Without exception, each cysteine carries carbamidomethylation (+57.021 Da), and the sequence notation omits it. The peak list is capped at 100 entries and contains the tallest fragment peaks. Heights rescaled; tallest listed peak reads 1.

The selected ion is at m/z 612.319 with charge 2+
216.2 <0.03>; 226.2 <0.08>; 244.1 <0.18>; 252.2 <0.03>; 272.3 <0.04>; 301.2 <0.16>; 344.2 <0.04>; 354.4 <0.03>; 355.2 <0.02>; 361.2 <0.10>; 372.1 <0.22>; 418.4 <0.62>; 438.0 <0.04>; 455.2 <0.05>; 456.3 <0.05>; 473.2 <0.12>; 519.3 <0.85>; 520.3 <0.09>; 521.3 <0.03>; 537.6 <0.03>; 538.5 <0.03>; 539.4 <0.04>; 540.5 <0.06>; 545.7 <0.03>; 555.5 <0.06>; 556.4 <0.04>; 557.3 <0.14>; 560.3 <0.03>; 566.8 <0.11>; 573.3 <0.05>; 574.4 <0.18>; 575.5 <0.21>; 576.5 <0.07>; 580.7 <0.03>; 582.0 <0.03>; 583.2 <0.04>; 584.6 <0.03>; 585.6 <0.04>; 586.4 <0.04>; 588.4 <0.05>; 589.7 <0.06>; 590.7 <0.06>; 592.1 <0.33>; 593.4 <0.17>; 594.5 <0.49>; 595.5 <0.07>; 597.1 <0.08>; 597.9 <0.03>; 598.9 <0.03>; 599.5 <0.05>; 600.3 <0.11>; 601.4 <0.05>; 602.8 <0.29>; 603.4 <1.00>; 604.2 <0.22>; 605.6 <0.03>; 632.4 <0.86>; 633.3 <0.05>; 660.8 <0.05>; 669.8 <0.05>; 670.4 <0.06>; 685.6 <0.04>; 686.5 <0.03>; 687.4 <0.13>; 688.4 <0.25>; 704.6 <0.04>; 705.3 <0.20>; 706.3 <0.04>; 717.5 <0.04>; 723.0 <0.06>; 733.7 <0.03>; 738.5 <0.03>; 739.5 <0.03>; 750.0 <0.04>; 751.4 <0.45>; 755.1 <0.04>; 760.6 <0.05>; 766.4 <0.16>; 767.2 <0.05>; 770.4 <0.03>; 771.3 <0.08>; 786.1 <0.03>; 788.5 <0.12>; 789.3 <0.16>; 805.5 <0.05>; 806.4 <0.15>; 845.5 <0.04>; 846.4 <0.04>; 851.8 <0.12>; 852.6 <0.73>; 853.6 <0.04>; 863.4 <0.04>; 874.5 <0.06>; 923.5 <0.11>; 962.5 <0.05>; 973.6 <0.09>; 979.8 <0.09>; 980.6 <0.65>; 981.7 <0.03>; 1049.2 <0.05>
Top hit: NEGATLITGGER[Label:13C(6)]
Estimated confidence: 0.65
Other contenders: NEGATLTIGGER[Label:13C(6)], 0.30
Two adjacent residues could be the other way round.
Observed mass: 1222.623 Da
Peak assignments for the first candidate:
- 216.2: a2
- 226.2: b2-H2O
- 244.1: b2
- 301.2: b3
- 344.2: a4
- 372.1: b4
- 455.2: b5-H2O
- 456.3: b5-NH3
- 473.2: b5
- 586.4: b6
- 603.4: precursor-H2O(2+)
- 751.4: y7
- 852.6: y8
- 853.6: y8 iso1
- 923.5: y9
- 980.6: y10
- 981.7: y10 iso1

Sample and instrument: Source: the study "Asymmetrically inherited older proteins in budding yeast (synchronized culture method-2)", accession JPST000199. Sample origin: Saccharomyces cerevisiae. The study seeks yeast proteins whose older copies are preferentially retained by mother cells at division, which may contribute to replicative aging. Virgin G1 cells were grown through one synchronized cycle while newly synthesized proteins were labelled with stable-isotope amino acids; mother and daughter cells were then separated and their proteomes analysed in three datasets, each fractionated. Conditions of this sample: run type: fraction series; material: daughter cells; time: one synchronized cell cycle from virgin G1 cells; fraction: 4. The enzyme used for digestion was trypsin. Recorded on LTQ Orbitrap. The fragment scans are low resolution (about ±0.5 m/z).